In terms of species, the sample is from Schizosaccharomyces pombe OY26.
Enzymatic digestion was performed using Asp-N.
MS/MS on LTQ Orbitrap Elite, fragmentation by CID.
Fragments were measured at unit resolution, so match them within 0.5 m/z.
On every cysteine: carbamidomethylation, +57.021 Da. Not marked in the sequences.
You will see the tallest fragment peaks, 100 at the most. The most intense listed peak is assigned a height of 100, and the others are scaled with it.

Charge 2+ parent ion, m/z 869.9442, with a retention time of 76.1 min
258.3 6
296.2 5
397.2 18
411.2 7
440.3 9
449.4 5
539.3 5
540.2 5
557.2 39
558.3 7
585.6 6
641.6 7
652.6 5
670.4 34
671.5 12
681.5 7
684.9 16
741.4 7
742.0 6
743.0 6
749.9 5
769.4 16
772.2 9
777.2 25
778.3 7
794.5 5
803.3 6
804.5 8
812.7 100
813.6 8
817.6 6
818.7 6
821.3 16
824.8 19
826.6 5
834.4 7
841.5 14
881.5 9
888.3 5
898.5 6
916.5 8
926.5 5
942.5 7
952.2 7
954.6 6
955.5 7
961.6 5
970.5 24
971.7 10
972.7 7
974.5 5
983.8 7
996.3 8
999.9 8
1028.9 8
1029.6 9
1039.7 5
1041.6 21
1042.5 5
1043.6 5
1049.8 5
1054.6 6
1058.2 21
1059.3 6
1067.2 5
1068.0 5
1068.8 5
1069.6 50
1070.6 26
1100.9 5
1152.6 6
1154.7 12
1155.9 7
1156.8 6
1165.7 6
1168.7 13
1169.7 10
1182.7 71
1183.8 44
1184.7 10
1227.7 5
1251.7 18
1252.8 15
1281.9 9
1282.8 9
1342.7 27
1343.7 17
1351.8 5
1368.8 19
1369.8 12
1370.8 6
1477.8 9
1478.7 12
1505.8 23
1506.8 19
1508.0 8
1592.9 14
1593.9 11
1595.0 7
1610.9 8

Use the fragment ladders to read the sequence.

The neutral mass calculated from the precursor m/z 869.9442 and charge 2+ is 1737.874 Da.

The y series is read from the C-terminus and starts from water plus a proton (19.018):
y ion 397.2: +378.2 = an unread stretch
y ion 557.2: +160.0 = C(+57.02)
y ion 670.4: +113.2 = L/I
y ion 769.4: +99.0 = V
y ion 898.5: +129.1 = E
y ion 1054.6: +156.1 = R
y ion 1168.7: +114.1 = N
y ion 1281.9: +113.2 = L/I
y ion 1368.8: +86.9 = S
Intact peptide (MH+) less the final y ion: 370.1 = an unread stretch

b-ion series, N-terminus onward, starting at 1.007 (a proton):
b ion 258.3: +257.3 = possibly A + W, or C(+57.02) + P, or E + K/Q, or R + T
b ion 841.5: +583.2 = an unread stretch
b ion 970.5: +129.0 = E
b ion 1069.6: +99.1 = V
b ion 1182.7: +113.1 = L/I
b ion 1342.7: +160.0 = C(+57.02)
b ion 1505.8: +163.1 = Y
b ion 1592.9: +87.1 = S
Subtracting water and the last b ion from MH+: 128.0 = K/Q

Between the cleavages of b 258.3 and y 1368.8, by the precursor mass: 112.8 = L/I

Combined: [257.3]LSLNREVLCYS(K/Q). These steps give only the mass of each gap. L is written for L/I.

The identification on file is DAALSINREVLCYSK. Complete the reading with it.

DAA accounts for the 257.3 gap (calc. 257.101).
The peptide's calculated mass is 1737.872 Da.

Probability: 99%
Peak assignments: 258.3 b3, 397.2 y3, 440.3 b5-H2O, 539.3 y4-H2O, 540.2 y4-NH3, 557.2 y4, 558.3 y4 isotope, 670.4 y5, 671.5 y5 isotope, 684.9 y11^2+, 741.4 y12^2+, 769.4 y6, 777.2 y13^2+, 812.7 y14^2+, 841.5 b8, 881.5 y7-NH3, 898.5 y7, 942.5 a9, 970.5 b9, 1041.6 a10, 1054.6 y8, 1069.6 b10, 1070.6 b10 isotope, 1154.7 a11, 1165.7 b11-NH3, 1168.7 y9, 1169.7 y9 isotope, 1182.7 b11, 1183.8 b11 isotope, 1281.9 y10, 1342.7 b12, 1343.7 b12 isotope, 1351.8 y11-NH3, 1368.8 y11, 1369.8 y11 isotope, 1477.8 a13, 1505.8 b13, 1506.8 b13 isotope, 1592.9 b14, 1593.9 b14 isotope